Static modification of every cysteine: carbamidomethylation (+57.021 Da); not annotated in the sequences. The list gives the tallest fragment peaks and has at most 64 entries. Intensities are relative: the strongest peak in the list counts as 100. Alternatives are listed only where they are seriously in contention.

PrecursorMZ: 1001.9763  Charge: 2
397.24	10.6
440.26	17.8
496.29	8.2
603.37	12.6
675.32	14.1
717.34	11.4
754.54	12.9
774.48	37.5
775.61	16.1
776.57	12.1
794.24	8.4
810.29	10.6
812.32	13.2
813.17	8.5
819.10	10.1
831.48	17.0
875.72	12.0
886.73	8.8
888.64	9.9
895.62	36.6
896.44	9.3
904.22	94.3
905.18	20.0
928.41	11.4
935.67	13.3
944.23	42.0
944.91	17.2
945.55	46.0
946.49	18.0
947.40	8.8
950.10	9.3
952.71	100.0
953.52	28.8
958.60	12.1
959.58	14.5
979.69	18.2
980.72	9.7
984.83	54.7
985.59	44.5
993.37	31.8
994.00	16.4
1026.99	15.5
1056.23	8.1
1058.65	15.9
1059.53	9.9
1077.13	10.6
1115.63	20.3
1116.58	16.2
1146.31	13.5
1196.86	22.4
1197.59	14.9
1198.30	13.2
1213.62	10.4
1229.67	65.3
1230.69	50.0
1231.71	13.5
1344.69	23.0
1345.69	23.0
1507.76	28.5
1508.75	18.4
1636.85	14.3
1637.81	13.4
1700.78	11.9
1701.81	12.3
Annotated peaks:
440.26  y3
603.37  y4
717.34  y5
831.48  y6
1115.63  y9
1229.67  y10
1344.69  y11
1507.76  y12
754.54  y12^2
1636.85  y13
819.10  y13^2
875.72  y14^2
904.22  y15^2
952.71  y16^2
496.29  b5
774.48  b7
888.64  b8
1700.78  b15
928.41  b9-NH3 or y7-NH3
945.55  y7 or b9
1058.65  y8 or b10
993.37  precursor-H2O^2
775.61  b7 M+1
1116.58  y9 M+1
1230.69  y10 M+1
1345.69  y11 M+1
1508.75  y12 M+1
1637.81  y13 M+1
1701.81  b15 M+1
Putative peptide: VPGIEYDNGLNNNYHQR (prob. 0.99)
Modifications: none
Elemental formula: C86H127N27O29
Explained intensity: 56%
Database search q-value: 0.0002
From protein: Peptidase M11 gametolysin domain-containing protein (CHLRE_06g278165v5, A0A2K3DP12)
Species: Chlamydomonas reinhardtii
Stretches of unproven order: G9-N11, Q16-R17

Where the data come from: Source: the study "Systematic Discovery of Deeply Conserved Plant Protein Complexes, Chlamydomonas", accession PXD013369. Sample origin: Chlamydomonas reinhardtii. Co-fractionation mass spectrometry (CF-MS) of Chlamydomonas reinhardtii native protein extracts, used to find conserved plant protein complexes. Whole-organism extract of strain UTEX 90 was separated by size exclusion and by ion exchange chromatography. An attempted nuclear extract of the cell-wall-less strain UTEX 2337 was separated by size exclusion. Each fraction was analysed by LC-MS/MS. Sample details: run type: fraction series; strain: UTEX 2337 (cell wall-less); material: whole cells; extract: nuclear extract (CelLytic PN kit); method: size exclusion fractionation (BioSep-SEC-s4000), Orbitrap Fusion; fraction: 27. Protease: trypsin. Fragment tolerance: 0.5 m/z.